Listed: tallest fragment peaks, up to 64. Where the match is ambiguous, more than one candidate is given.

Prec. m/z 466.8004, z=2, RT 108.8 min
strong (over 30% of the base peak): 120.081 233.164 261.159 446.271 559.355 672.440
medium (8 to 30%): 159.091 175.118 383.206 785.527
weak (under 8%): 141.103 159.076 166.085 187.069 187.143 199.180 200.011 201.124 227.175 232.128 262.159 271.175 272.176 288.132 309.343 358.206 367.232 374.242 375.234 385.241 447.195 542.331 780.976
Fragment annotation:
* 672.440 = y6
* 120.081 = imm F
* 233.164 = a2
* 559.355 = y5
* 261.159 = b2
* 374.242 = b3
* 385.241 = b7-NH3^2
* 542.331 = y5-NH3
Ranked matches: {"LFIQVKGK": "50%"}

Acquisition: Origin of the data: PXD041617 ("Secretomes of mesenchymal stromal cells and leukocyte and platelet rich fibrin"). Species sampled: Homo sapiens. The sample: material: L-PRF conditioned medium; extract: conditioned medium, 3 kDa ultrafiltration. Enzyme: trypsin. The instrument in this experiment was LTQ Orbitrap Elite; ions were fragmented by HCD.